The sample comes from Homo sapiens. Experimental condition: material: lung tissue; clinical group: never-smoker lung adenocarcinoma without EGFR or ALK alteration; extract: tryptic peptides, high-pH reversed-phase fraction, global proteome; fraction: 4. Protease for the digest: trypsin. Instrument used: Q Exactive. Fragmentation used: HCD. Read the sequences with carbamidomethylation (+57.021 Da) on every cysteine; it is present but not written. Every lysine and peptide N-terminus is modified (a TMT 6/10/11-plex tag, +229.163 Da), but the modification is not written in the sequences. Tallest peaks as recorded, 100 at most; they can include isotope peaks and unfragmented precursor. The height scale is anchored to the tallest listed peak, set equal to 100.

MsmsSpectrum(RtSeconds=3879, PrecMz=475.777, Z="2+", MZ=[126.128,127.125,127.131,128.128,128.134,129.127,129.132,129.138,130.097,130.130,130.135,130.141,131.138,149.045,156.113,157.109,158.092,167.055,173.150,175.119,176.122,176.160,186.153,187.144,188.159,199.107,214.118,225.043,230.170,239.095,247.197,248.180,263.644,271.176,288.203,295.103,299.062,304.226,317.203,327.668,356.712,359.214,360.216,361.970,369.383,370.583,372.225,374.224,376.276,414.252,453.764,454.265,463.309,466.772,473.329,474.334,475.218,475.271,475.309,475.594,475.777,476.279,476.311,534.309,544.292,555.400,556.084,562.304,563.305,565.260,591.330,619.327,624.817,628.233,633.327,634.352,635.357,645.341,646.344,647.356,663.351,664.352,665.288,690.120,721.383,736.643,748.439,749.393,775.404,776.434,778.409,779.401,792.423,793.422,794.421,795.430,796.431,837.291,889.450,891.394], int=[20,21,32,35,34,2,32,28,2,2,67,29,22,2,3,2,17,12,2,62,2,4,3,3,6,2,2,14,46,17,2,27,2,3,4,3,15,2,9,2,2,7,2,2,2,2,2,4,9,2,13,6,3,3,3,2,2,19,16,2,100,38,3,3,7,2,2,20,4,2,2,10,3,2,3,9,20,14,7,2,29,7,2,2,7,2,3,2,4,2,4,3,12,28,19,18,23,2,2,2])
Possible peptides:
  SGTSTLR (0.80)
  SGTSTIR (0.05)
Measured neutral mass: 949.539 Da
Annotated peaks under the best match: 175.119 -> y1, 288.203 -> y2, 634.352 -> y6, 317.203 -> b1, 374.224 -> b2, 562.304 -> b4, 663.351 -> b5, 776.434 -> b6, 157.109 -> y1-18, 158.092 -> y1-17, 271.176 -> y2-17, 372.225 -> y3-17, 544.292 -> b4-18, 645.341 -> b5-18, 534.309 -> a4, 635.357 -> a5, 748.439 -> a6, 466.772 -> prec-18^2+, 475.777 -> prec^2+, 230.170 -> intact tag, 126.128 -> tag reporter, 127.125 -> tag reporter, 127.131 -> tag reporter, 128.128 -> tag reporter, 128.134 -> tag reporter, 129.127 -> tag reporter, 129.132 -> tag reporter, 129.138 -> tag reporter, 130.130 -> tag reporter, 130.135 -> tag reporter, 130.141 -> tag reporter, 131.138 -> tag reporter, 176.122 -> y1 13C, 476.279 -> prec^2+ 13C, 563.305 -> b4 13C, 646.344 -> b5-18 13C, 664.352 -> b5 13C